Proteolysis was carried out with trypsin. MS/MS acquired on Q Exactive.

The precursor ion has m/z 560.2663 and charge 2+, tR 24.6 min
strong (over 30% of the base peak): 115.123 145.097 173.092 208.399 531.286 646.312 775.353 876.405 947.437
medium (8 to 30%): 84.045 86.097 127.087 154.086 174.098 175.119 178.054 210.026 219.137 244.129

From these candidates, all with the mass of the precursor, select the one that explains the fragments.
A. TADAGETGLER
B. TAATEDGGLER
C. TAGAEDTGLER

Candidate B: TAATEDGGLER. b and y ions matched to peaks: 3 for A, 8 for B and 3 for C.

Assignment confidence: 99%
Explained peaks: 173.09 = b(2)+; 145.10 = a(2)+; 947.44 = y(9)+; 876.41 = y(8)+; 775.35 = y(7)+; 646.31 = y(6)+; 531.29 = y(5)+; 175.12 = y(1)+; 86.10 = imm(L/I); 244.13 = b(3)+; 84.05 = imm(E-H2O)